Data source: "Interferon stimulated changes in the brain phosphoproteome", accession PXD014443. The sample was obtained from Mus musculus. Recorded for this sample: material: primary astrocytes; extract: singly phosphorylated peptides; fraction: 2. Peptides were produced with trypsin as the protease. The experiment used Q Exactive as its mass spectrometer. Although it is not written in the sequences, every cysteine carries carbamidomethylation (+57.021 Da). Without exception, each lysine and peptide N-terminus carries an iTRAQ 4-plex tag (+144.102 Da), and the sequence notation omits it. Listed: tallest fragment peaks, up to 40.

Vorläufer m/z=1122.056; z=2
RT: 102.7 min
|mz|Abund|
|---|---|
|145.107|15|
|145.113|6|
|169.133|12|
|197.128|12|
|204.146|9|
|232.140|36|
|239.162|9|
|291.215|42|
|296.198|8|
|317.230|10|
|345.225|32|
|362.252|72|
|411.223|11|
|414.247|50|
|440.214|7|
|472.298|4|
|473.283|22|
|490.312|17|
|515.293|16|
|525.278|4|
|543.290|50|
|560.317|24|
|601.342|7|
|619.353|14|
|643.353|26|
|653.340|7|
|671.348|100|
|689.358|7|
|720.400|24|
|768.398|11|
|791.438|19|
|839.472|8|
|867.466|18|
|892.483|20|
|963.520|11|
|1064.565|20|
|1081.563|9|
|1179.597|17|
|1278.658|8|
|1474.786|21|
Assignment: SLS[Phospho]EQPVVDTATATEQAK - very strong, 99%
Monoisotopic mass: 2242.0974 Da; Bonds covered: 14 of 17; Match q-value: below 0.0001; Protein: Negative elongation factor E (Nelfe, P19426); Location: 49-66; Protein's organism: Mus musculus; Order not fixed by the main ion series: S3-Q5, P6-V7
Identified fragments: {"145.107": "tag ion", "169.133": "int PV-CO", "197.128": "int PV", "204.146": "a1", "232.140": "b1", "291.215": "y1", "296.198": "int PVV", "317.230": "a2", "345.225": "b2", "362.252": "y2", "411.223": "int PVVD", "414.247": "b3-H3PO4", "472.298": "y3-H2O", "473.283": "y3-NH3", "490.312": "y3", "543.290": "b4-H3PO4", "601.342": "y4-H2O", "619.353": "y4", "671.348": "b5-H3PO4", "720.400": "y5", "768.398": "b6-H3PO4", "791.438": "y6", "867.466": "b7-H3PO4", "892.483": "y7", "963.520": "y8", "1064.565": "y9", "1081.563": "b9-H3PO4", "1179.597": "y10", "1278.658": "y11", "1474.786": "y13"}